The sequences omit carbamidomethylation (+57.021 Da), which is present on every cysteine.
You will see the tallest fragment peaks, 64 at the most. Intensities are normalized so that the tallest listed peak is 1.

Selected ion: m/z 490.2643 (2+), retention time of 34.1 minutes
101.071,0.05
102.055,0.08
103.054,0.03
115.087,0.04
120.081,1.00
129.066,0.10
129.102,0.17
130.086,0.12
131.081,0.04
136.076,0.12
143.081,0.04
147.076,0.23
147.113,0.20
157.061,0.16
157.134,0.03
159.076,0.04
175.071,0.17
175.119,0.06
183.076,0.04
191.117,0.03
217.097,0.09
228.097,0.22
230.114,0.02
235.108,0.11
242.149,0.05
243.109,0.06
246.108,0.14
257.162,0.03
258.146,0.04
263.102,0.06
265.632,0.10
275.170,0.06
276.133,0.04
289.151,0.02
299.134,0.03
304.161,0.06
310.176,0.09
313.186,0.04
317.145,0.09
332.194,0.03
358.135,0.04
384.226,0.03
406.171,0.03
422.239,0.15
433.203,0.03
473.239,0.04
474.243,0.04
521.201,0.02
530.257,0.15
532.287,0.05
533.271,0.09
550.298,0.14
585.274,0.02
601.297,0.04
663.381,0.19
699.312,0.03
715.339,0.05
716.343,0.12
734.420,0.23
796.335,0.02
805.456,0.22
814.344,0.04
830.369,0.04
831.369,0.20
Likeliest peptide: SSAAIQFQK [near certain, 99%]
Formula: C43H70N12O14; Calculated mass: 978.5134 Da; Precursor mass error: +0.6 ppm; From protein: Uncharacterized protein (Mp_4g08480, A0AAF6B7S3)
Ion assignments:
ion	m/z
F immonium	120.081
y6	734.420
a2	147.076
b3-H2O	228.097
y7	805.456
y1	147.113
y5	663.381
b2	175.071
y1-H2O	129.102
b2-H2O	157.061
y3	422.239
b3	246.108
y4	550.298
y1-NH3	130.086
y4-NH3	533.271
b4	317.145
y2	275.170
y4-H2O	532.287
Q immonium	101.071
int. IQ	242.149
int. AA	143.081
y2-NH3	258.146
int. AA-CO	115.087
int. AIQ	313.186
int. SA-CO	131.081
int. QF	276.133
int. SA	159.076
b4-H2O	299.134
y2-H2O	257.162
int. AAIQ	384.226
y5^2+	332.194
int. SAA	230.114
a4	289.151
Probably mixed in: FDNQYYK, charge 2, m/z 489.22; its peaks: b2 263.102, y2 310.176, y3 473.239, y4 601.297, y5 715.339, y6 830.369

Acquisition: The biological material was derived from Marchantia polymorpha. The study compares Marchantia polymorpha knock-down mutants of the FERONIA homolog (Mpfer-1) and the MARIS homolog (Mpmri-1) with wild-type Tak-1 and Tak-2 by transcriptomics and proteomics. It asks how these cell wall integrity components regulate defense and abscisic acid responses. Recorded for this sample: run type: fraction series; material: thallus with rhizoids; pooled conditions: Tak-1, Tak-2, Mpfer-1, Mpmri-1; extract: strong cation exchange fractionation; fraction: SCX fraction 5. The proteins underwent trypsin digestion. The fragmentation method was HCD, and the measurements were made on Q Exactive Plus.